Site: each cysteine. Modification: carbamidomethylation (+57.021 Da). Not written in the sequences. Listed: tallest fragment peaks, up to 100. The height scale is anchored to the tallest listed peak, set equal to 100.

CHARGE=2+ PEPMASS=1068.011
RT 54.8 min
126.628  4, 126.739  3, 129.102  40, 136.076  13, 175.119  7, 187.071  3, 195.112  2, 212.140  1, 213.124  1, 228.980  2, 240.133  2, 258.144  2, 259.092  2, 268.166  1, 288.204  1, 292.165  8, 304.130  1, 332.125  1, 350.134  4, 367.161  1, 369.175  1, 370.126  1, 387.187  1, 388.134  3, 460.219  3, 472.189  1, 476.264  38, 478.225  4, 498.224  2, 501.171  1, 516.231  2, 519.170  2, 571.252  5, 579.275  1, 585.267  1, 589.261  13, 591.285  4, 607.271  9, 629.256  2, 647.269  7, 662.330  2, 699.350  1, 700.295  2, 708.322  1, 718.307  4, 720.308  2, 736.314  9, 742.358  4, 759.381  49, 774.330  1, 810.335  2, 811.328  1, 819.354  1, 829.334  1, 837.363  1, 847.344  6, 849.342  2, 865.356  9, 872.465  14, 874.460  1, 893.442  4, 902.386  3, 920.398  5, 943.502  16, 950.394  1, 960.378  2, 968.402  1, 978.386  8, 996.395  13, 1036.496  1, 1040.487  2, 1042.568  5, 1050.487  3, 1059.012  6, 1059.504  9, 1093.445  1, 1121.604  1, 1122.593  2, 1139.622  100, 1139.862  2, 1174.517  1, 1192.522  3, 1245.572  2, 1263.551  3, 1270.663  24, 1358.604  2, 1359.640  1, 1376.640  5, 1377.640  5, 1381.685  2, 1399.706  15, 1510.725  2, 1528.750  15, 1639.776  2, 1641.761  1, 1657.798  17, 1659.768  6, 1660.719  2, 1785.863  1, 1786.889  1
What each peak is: y1+ +R (175.119) | y2+ +I (288.204) | y4+ +GM (476.264) | y5+ +D (591.285) | y6+ +A (662.330) | y7+ +P (759.381) | y8+ +L (872.465) | y9+ +A (943.502) | y10+ +V (1042.568) | y11+ +P (1139.622) | y12+ +M (1270.663) | y13+ +E (1399.706) | y14+ +E (1528.750) | y15+ +E (1657.798) | y16++ +K (893.442) | b2+ +EG (187.071) | b3+ +Y (350.134) | b4+ +K (478.225) | b5+ +E (607.271) | b6+ +E (736.314) | b7+ +E (865.356) | b8+ +M (996.395) | b9+ +P (1093.445) | b10+ +V (1192.522) | b11+ +A (1263.551) | b12+ +L (1376.640) | b15+ +PAD (1659.768) | y7-NH3+ (742.358) | y11-H2O+ (1121.604) | y11-NH3+ (1122.593) | y13-H2O+ (1381.685) | y14-H2O+ (1510.725) | y15-H2O+ (1639.776) | b3-H2O+ (332.125) | b4-H2O+ (460.219) | b5-H2O+ (589.261) | b6-H2O+ (718.307) | b7-H2O+ (847.344) | b8-H2O+ (978.386) | b10-H2O+ (1174.517) | a5+ (579.275) | a6+ (708.322) | a7+ (837.363) | a8+ (968.402) | prec-H2O++ (1059.012) | prec-NH3++ (1059.504) | KE-H2O internal (240.133) | KE internal (258.144) | EE internal (259.092) | PVA internal (268.166) | YK internal (292.165) | KEE-H2O internal (369.175) | EEE-H2O internal (370.126) | KEE internal (387.187) | EEE internal (388.134) | PADGM internal (472.189) | KEEE internal (516.231) | PADGMI internal (585.267) | immonium Y (136.076) | b12+ 13C (1377.640)
Rank 1: EGYKEEEMPVALPADGMIR
Assignment confidence: very strong, 99%
Formula: C92H147N23O31S2
Intensity explained: 81%
Neutral mass: 2134.007 Da
Order taken from the database: E1-G2, G16-M17

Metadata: Recorded for this sample: organism: Metallosphaera javensis and Candidatus Micrarchaeota ARM-1; material: whole cells; treatment: co-culture with symbiont ARM-1. Proteins were subjected to digestion with trypsin. The instrument in this experiment was Orbitrap Exploris 480; ions were fragmented by HCD.